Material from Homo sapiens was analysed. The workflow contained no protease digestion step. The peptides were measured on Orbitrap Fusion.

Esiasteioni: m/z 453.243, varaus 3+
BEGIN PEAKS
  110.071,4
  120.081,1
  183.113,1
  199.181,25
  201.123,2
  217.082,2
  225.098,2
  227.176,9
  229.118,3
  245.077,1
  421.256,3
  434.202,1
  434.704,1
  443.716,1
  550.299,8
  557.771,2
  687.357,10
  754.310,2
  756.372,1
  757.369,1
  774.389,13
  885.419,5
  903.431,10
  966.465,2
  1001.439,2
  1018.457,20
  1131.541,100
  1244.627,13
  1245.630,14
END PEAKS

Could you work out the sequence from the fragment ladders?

Precursor neutral mass is 1356.707 Da (m/z 453.243, charge state 3+).

Beginning at water plus a proton (19.018), read the y ions from the C-terminus:
y? 421.256: +402.238 = a gap, left open
y? 550.299: +129.043 = E
y? 687.357: +137.058 = H
y? 774.389: +87.032 = S
y? 903.431: +129.042 = E
y? 1018.457: +115.026 = D
y? 1131.541: +113.084 = L/I
y? 1244.627: +113.086 = L/I
Intact peptide (MH+) less the final y ion: 113.09 = L/I

So far the sequence reads LLLDESHE(402.238 Da), with masses in place of the unread parts. L is written for L/I.

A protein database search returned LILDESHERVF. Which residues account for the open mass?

402.238: RVF, 402.238 by calculation
The whole peptide comes to 1356.704 Da, against 1356.707 measured.

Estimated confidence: confident
Peaks accounted for: 110.07 is immonium H, 120.08 is immonium F, 199.18 is a(2), 201.12 is internal LD-CO, 217.08 is internal ES, 225.10 is internal SH, 227.18 is b(2), 229.12 is internal LD, 245.08 is internal DE, 421.26 is y(3), 550.30 is y(4), 687.36 is y(5), 756.37 is y(6)-H2O, 757.37 is y(6)-NH3, 774.39 is y(6), 885.42 is y(7)-H2O, 903.43 is y(7), 1001.44 is y(8)-NH3, 1018.46 is y(8), 1131.54 is y(9), 1244.63 is y(10), 1245.63 is y(10) isotope